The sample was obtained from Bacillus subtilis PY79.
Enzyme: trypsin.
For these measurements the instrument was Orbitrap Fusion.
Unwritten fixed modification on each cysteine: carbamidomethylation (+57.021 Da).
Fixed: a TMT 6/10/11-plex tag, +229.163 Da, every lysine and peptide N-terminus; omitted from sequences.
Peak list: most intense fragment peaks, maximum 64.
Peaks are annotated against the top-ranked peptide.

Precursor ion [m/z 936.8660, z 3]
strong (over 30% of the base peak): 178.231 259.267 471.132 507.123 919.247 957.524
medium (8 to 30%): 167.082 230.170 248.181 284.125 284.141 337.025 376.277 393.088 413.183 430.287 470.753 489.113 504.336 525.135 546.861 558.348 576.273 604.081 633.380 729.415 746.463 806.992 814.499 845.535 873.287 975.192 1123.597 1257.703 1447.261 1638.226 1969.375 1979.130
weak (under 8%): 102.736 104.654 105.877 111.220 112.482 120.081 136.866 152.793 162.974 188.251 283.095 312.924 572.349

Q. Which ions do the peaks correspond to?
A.
376.28 y1
504.34 y2
633.38 y3
746.46 y4
845.54 y5
1257.70 y8
430.29 b2
558.35 b3
729.42 b5
957.52 b7
1123.60 b9-H2O
413.18 int PWE
230.17 whole tag

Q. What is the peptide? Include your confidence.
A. TVQGNLDPSILLAPWEVIEQK
Est. probability: 99%

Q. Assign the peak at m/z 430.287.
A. That peak, m/z 430.287, is b2: the first 2 residues (TV), charge 1+.

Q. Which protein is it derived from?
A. Uroporphyrinogen decarboxylase (hemE, P32395), residues 282 to 302.

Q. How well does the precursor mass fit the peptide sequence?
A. The computed m/z is 936.8686; the error is therefore -2.7 ppm.